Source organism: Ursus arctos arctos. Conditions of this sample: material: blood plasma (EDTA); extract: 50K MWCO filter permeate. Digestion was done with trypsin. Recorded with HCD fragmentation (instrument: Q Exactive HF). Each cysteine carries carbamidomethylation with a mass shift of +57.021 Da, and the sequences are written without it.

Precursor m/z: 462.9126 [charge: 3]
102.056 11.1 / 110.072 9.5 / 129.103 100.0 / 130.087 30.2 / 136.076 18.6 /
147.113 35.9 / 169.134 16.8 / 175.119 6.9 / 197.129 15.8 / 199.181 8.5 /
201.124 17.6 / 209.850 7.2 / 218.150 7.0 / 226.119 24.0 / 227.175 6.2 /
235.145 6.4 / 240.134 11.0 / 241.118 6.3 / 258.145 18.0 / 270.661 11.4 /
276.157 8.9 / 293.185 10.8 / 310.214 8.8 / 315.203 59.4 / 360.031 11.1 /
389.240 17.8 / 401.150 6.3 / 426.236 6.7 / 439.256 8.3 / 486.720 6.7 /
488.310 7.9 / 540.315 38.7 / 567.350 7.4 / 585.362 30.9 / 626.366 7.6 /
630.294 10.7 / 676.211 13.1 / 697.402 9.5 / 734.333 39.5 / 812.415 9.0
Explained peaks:
- 147.113: y1 +K
- 218.150: y2 +A
- 315.203: y3 +P
- 540.315: y5 +PQ
- 270.661: y5^2
- 734.333: b8
- 129.103: y1-18
- 130.087: y1-17
- 201.124: y2-17
- 426.236: y4-17
Call: KASGSSTDLPQPAK
Est. probability: 90%
Elemental formula: C58H99N17O22; Precursor mass error: +0.7 ppm; Intensity explained: 50%; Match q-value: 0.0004; Precursor neutral mass: 1385.716 Da